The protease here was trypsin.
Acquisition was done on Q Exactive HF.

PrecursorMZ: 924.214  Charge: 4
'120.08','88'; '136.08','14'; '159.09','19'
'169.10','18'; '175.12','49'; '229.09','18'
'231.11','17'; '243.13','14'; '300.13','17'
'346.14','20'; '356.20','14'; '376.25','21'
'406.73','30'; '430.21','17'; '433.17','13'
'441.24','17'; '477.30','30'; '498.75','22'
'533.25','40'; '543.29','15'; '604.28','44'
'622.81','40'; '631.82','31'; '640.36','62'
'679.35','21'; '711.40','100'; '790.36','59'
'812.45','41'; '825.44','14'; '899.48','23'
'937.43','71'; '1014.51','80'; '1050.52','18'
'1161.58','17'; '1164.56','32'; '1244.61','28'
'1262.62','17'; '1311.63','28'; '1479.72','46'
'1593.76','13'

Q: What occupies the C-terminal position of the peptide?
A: Arginine, R.

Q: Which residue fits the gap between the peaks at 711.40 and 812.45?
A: It works out to 101.05, which fits threonine (T) (residue mass 101.05).

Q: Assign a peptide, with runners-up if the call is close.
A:
1) (+304.21)-ATYATSDFTLLELNNAANPAFNLFWAGWDR: 99%

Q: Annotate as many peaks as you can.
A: [(175.12, "y1"), (533.25, "y4"), (604.28, "y5"), (790.36, "y6"), (937.43, "y7"), (1050.52, "y8"), (1164.56, "y9"), (1311.63, "y10"), (1479.72, "y12"), (1593.76, "y13"), (376.25, "b1"), (477.30, "b2"), (640.36, "b3"), (711.40, "b4"), (812.45, "b5"), (899.48, "b6"), (1014.51, "b7"), (1161.58, "b8"), (1262.62, "b9"), (1244.61, "b9-H2O"), (169.10, "internal-PA"), (229.09, "internal-NN"), (243.13, "internal-LE"), (300.13, "internal-NNA"), (430.21, "internal-NPAF"), (543.29, "internal-PAFNL"), (120.08, "immonium F"), (136.08, "immonium Y"), (159.09, "immonium W")]

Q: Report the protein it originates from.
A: Protease 1 (P15636, Achromobacter lyticus), residues 312 to 341.

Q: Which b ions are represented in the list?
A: b1, b2, b3, b4, b5, b6, b7, b8 and b9.

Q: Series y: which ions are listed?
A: y1, y4, y5, y6, y7, y8, y9, y10, y12 and y13.

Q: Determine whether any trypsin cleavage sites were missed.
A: None.